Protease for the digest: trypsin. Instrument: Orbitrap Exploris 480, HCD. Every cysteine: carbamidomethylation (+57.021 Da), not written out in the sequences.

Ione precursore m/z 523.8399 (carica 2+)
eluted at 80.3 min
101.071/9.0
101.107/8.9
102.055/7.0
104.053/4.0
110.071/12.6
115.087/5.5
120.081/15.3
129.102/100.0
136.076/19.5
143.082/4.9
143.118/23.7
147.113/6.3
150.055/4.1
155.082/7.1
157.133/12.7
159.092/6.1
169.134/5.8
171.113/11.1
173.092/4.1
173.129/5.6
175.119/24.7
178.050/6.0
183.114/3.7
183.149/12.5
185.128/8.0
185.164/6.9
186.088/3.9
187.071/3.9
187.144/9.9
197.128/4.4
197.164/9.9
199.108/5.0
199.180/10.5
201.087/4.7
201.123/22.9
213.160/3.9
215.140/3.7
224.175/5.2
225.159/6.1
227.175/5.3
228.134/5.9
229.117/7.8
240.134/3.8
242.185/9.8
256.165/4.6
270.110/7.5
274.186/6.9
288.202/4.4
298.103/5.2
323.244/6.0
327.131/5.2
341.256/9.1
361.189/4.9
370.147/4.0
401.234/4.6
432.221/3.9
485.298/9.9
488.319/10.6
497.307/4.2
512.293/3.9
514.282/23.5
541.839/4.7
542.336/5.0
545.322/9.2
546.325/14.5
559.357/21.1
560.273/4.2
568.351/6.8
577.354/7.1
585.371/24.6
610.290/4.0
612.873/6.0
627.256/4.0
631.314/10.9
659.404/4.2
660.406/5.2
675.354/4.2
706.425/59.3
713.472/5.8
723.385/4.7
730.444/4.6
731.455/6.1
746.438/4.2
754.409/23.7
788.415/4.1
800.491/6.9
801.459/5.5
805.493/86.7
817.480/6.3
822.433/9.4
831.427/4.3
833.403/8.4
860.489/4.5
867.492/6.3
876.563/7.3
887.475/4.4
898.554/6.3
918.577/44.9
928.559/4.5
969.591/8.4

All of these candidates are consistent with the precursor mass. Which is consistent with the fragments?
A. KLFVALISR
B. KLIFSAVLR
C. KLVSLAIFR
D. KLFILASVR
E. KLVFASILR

E; KLVFASILR. b and y ions with a match: 6 for A, 6 for B, 6 for C, 5 for D and 9 for E.

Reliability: 99%
Peak identities:
805.493	y7
706.425	y6
918.577	y8
175.119	y1
559.357	b5
120.081	imm. F
488.319	b4
242.185	b2
341.256	b3
101.107	a1
225.159	b2-NH3
323.244	b3-H2O
224.175	b2-H2O
542.336	b5-NH3
288.202	y2
Probably mixed in: KPTVAAADLAAIAGQKPVITR/4 at m/z 523.56, with b5 497.307, y5 585.371, b8 754.409, b9 867.492